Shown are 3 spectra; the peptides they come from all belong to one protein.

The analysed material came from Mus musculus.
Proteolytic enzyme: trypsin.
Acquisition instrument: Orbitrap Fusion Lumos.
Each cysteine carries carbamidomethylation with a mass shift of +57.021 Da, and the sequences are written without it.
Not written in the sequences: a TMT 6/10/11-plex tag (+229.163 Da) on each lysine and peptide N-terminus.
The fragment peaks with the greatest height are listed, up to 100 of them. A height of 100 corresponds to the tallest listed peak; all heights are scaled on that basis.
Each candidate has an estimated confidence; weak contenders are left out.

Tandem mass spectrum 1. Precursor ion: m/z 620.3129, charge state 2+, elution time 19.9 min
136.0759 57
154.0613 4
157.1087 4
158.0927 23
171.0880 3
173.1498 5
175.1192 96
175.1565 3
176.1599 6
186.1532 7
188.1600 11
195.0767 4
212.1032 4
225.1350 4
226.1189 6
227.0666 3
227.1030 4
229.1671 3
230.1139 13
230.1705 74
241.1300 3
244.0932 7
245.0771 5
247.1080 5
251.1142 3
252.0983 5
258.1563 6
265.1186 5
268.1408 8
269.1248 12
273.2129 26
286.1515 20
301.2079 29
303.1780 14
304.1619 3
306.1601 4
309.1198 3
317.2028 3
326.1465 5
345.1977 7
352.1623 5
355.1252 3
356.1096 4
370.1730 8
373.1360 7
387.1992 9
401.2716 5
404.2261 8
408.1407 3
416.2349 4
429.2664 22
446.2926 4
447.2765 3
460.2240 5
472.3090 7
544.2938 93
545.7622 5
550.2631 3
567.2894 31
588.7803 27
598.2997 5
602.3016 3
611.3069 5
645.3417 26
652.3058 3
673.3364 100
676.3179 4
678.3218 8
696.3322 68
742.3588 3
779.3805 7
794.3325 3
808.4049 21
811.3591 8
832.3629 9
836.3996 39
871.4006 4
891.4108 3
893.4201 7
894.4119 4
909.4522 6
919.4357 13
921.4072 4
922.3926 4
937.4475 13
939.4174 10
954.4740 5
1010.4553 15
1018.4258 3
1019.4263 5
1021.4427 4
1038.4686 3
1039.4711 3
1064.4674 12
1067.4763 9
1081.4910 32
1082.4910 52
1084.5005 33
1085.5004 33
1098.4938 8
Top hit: AQDEYTQR
Confidence in the match: near certain
Other possibilities: none
Fragment ions: b4 at 673.34; y1 at 175.12; b3 at 544.29; intact tag at 230.17; y5 at 696.33; imm. Y at 136.08; b5 at 836.40; y4 at 567.29; b1 at 301.21; a1 at 273.21; a4 at 645.34; y1-NH3 at 158.09; b2 at 429.27; a5 at 808.40; y2-NH3 at 286.15; y2 at 303.18; b6-H2O at 919.44; b6 at 937.45; int TQ at 230.11; y7 at 939.42; y3-NH3 at 387.20; y6 at 811.36; y5-H2O at 678.32; y3 at 404.23; int QD at 244.09; int QDE at 373.14; a6 at 909.45; int YT-H2O at 247.11; a2 at 401.27; int YT at 265.12; precursor-H2O^2 at 611.31; int DE at 245.08; y7-NH3 at 922.39; int TQ-H2O at 212.10; y7-H2O at 921.41; y1-H2O at 157.11; y4-NH3 at 550.26; y6-NH3 at 794.33; int QDE-H2O at 355.13; int DE-H2O at 227.07; int DEY at 408.14

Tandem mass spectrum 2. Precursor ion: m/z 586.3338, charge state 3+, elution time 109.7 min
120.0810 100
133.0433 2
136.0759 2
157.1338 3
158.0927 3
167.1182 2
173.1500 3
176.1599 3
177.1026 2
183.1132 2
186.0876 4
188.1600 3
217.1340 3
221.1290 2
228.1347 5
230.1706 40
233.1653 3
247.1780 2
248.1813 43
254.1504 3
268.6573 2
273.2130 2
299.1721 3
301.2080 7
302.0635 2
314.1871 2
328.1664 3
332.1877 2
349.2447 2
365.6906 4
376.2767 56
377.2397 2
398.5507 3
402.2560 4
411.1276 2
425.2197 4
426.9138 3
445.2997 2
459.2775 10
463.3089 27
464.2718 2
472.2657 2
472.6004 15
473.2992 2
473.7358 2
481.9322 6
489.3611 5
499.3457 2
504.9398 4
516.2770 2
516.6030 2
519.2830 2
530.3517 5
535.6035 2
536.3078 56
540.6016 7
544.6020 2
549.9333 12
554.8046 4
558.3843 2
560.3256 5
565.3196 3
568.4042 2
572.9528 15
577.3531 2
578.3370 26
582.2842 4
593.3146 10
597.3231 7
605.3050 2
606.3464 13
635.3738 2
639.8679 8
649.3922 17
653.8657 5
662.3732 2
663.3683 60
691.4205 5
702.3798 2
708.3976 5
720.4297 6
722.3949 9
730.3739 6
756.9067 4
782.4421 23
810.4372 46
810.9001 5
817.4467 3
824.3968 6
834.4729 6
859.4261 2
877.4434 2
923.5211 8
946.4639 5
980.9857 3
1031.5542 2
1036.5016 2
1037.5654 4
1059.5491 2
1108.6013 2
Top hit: ATGFGFLNALCK
Confidence in the match: near certain
Other possibilities: none
Fragment ions: imm. F at 120.08; b5 at 663.37; y1 at 376.28; y2 at 536.31; b6 at 810.44; intact tag at 230.17; a6 at 782.44; y3 at 649.39; b4 at 606.35; b3 at 459.28; b7 at 923.52; b1 at 301.21; y4 at 720.43; y5 at 834.47; int LN at 228.13; b2 at 402.26; b8 at 1037.57; int NA at 186.09; int NA-CO at 158.09; int LNA at 299.17; y5-NH3 at 817.45; a1 at 273.21; a5 at 635.37; imm. C(cam) at 133.04; y2^2 at 268.66; b9 at 1108.60; y2-NH3 at 519.28

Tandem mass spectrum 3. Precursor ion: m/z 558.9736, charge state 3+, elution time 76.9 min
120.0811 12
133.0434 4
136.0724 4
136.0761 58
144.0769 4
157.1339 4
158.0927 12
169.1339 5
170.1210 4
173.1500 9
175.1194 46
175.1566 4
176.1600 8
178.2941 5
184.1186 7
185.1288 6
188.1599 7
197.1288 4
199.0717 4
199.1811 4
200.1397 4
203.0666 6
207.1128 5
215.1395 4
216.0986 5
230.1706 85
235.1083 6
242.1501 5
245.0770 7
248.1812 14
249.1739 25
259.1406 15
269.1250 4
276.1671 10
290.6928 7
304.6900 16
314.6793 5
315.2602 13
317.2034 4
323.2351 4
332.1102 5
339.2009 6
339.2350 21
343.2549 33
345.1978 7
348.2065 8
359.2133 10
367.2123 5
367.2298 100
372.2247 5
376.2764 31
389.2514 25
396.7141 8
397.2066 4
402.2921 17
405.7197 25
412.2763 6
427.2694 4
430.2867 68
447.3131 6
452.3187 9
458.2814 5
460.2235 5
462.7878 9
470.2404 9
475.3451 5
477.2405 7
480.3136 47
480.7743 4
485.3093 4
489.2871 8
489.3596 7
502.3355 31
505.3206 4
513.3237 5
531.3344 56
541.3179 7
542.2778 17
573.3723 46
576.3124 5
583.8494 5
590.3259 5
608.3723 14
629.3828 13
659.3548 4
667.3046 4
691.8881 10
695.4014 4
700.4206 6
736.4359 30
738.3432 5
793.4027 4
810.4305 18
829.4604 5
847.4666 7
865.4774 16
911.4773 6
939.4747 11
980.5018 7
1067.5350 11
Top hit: HLQSDEYALLTR
Confidence in the match: near certain
Other possibilities: none
Fragment ions: b1 at 367.23; intact tag at 230.17; imm. Y at 136.08; b2 at 480.31; y1 at 175.12; y5 at 573.37; y4 at 502.34; y6 at 736.44; y3 at 389.25; b5^2 at 405.72; a1 at 339.24; b5 at 810.43; b3^2 at 304.69; y7 at 865.48; y2-NH3 at 259.14; b3 at 608.37; y1-NH3 at 158.09; b6 at 939.47; y9 at 1067.54; y2 at 276.17; a2 at 452.32; b6^2 at 470.24; b5-H2O^2 at 396.71; b4^2 at 348.21; y8 at 980.50; int DE at 245.08; y7-H2O at 847.47; b1^2 at 184.12; int AL at 185.13; int YA at 235.11; int SD at 203.07; a6 at 911.48; b4-H2O^2 at 339.20; y3-NH3 at 372.22; int LQ at 242.15; int YA-CO at 207.11; int QS at 216.10; int SDE at 332.11; b4 at 695.40; int AL-CO at 157.13; b5-NH3^2 at 397.21; int LT-H2O at 197.13; b5-NH3 at 793.40; int LT at 215.14; y4-NH3 at 485.31

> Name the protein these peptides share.
Synaptic vesicle glycoprotein 2C (Sv2c, Q69ZS6).

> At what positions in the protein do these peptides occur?
AQDEYTQR (37-44), HLQSDEYALLTR (460-471), ATGFGFLNALCK (668-679).

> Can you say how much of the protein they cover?
They cover 32 of 727 residues (4%).